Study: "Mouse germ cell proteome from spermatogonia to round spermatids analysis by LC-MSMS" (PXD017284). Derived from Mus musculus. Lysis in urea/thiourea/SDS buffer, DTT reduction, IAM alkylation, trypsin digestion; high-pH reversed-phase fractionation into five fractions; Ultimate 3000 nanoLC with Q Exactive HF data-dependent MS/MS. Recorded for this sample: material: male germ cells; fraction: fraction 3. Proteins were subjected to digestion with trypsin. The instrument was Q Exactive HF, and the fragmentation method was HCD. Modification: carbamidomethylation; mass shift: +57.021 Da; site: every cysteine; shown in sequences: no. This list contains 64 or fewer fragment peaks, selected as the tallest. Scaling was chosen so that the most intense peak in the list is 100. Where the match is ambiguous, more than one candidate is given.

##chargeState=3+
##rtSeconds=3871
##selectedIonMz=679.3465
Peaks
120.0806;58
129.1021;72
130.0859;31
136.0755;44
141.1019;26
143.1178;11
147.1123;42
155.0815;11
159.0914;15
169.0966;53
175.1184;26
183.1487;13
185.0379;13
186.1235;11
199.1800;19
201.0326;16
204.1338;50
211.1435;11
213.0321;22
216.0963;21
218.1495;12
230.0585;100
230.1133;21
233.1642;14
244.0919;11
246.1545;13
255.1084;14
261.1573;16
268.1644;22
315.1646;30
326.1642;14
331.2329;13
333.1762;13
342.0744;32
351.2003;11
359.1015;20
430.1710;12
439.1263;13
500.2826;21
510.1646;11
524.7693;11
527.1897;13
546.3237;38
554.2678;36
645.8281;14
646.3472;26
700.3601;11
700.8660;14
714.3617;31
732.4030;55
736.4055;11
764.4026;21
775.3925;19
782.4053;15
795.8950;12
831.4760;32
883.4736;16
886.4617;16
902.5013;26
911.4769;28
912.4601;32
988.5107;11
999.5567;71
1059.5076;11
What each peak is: 147.11 = y1 +K, 204.13 = y2 +G, 333.18 = y3 +E, 988.51 = y8, 554.27 = b5, 326.16 = b6++ +P, 764.40 = b7 +L, 911.48 = b8 +F, 524.77 = b9++ +H, 645.83 = b11++ +LE, 714.36 = b12++ +H, 795.90 = b13++ +Y, 129.10 = y1-H2O, 130.09 = y1-NH3, 186.12 = y2-H2O, 315.16 = y3-H2O, 255.11 = b2-NH3, 736.41 = a7, 883.47 = a8, 430.17 = internal EHY, 120.08 = Imm-F, 136.08 = Imm-Y
Possible identities:
- DRPGQPLFHLEHYIEGK [0.99]
Precursor mass error: -4.9 ppm; Bonds covered: 11 of 16; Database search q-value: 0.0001; From protein: Eukaryotic elongation factor 2 kinase (Eef2k, O08796); Precursor neutral mass: 2035.018 Da